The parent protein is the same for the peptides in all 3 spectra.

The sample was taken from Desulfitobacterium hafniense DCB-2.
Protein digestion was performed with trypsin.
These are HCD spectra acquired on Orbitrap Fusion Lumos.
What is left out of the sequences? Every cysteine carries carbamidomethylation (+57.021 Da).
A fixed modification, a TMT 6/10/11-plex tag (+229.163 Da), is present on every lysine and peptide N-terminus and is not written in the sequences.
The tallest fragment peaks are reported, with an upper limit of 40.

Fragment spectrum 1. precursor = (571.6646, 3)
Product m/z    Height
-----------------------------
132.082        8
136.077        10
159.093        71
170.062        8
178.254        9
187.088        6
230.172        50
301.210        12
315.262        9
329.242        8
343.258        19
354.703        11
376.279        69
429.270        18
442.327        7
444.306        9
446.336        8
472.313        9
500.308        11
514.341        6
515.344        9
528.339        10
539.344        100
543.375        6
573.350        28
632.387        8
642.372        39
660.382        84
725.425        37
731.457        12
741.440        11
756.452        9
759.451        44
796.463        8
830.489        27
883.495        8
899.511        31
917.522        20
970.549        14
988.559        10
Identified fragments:
  136.077 Imm-Y
  159.093 Imm-W
  230.172 tag ion
  315.262 a1
  343.258 b1
  354.703 y3-NH3++
  376.279 y1
  444.306 b2
  539.344 y2
  573.350 b3
  632.387 a4
  642.372 b4-H2O
  660.382 b4
  725.425 y3
  731.457 a5
  741.440 b5-H2O
  759.451 b5
  796.463 y4
  830.489 b6
  883.495 y5
  899.511 b7-H2O
  917.522 b7
  970.549 b8-H2O
  988.559 b8
Peptide: ITESVASAWYK (prob. 0.99)

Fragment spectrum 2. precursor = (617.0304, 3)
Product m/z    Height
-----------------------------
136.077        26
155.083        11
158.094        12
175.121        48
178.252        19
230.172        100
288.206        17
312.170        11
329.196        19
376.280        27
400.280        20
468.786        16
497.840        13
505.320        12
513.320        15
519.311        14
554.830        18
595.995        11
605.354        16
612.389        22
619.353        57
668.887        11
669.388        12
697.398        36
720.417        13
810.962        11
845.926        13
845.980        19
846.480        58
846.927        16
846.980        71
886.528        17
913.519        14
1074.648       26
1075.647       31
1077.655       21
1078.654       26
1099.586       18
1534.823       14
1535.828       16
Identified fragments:
  136.077 Imm-Y
  158.094 y1-NH3
  175.121 y1
  230.172 tag ion
  468.786 b4++
  513.320 y5
  519.311 b5++
  554.830 b6++
  612.389 y6
  619.353 b7++
  668.887 b8++
  669.388 b8++ 13C
  697.398 b9++
  720.417 y12-NH3++
  913.519 y9
  1099.586 y11
Peptide: YKGETAEVGPLAR (prob. 0.99)

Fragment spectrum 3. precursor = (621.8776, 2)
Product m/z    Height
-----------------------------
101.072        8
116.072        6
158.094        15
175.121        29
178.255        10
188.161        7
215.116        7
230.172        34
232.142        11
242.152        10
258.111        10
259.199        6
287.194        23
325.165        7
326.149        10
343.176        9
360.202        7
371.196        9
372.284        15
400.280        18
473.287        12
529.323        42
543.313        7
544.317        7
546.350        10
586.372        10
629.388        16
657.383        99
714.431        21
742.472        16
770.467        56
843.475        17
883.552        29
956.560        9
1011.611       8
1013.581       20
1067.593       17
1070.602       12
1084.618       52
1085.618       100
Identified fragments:
  101.072 Imm-Q
  158.094 y1-NH3
  175.121 y1
  215.116 y2-NH3
  230.172 tag ion
  232.142 y2
  242.152 QI internal
  258.111 EQ internal
  259.199 a1
  287.194 b1
  343.176 y3-NH3
  360.202 y3
  371.196 IEQ internal
  372.284 a2
  400.280 b2
  473.287 y4
  529.323 b3
  586.372 y5
  629.388 a4
  657.383 b4
  714.431 y6
  742.472 a5
  770.467 b5
  843.475 y7
  883.552 b6
  956.560 y8
  1011.611 b7
Peptide: GIEQILQGR (prob. 0.99)

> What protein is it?
Nickel-dependent hydrogenase large subunit (Dhaf_3270, B8G2D8).

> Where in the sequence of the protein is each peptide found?
GIEQILQGR (40-48), ITESVASAWYK (299-309), YKGETAEVGPLAR (339-351).

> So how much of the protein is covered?
33 of 517 residues (6%).